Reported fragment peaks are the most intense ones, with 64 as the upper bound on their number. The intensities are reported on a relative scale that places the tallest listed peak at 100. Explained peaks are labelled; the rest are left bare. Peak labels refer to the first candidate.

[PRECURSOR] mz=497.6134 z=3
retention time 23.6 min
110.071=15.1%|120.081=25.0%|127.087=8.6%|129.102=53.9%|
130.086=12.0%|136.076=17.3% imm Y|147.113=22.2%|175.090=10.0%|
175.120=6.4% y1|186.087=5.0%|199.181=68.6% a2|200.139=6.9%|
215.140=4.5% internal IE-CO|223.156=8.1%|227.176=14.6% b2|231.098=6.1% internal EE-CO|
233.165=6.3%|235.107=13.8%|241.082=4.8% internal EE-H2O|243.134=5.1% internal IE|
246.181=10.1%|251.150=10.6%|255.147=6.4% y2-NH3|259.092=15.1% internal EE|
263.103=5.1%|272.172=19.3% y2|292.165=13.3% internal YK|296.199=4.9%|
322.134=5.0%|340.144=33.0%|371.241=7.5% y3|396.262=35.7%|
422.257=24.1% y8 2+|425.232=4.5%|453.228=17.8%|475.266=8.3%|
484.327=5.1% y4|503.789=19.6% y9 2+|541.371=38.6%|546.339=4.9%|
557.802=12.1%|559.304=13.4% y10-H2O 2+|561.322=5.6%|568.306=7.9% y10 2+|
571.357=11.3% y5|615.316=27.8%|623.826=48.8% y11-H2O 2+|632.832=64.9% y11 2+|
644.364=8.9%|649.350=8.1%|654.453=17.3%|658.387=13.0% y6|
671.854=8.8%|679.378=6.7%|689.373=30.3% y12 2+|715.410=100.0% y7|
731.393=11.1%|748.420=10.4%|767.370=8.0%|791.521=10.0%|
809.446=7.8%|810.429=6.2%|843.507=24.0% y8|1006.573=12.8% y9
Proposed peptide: LIEEYKGSSLVPR
Match confidence: 99%
Lower-ranked matches: none found
Modified residues: none; Monoisotopic mass: 1489.8140 Da; Error: +2.9 ppm; Share of listed intensity explained: 52%; Organism: Cellulophaga lytica; Precursor neutral mass: 1489.818 Da
Probable co-eluting peptide: AMHIPVVVK/2 at m/z 497.30, with 147.113 is y1; 246.181 is y2; 340.144 is b3; 453.228 is b4; 541.371 is y5; 649.350 is b6; 654.453 is y6; 748.420 is b7; 791.521 is y7

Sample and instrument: The study's record names Cellulophaga lytica and Pseudosulfitobacter pseudonitzschiae. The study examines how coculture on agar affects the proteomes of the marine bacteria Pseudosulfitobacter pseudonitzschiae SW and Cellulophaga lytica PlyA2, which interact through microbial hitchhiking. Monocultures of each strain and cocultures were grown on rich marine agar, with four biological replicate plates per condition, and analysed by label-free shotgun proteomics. Sample conditions: material: cells from agar colonies; medium: RMAR agar (1.2% agar). For digestion, trypsin was used. The peptide ions were fragmented by HCD; the mass spectrometer was Orbitrap Exploris 480.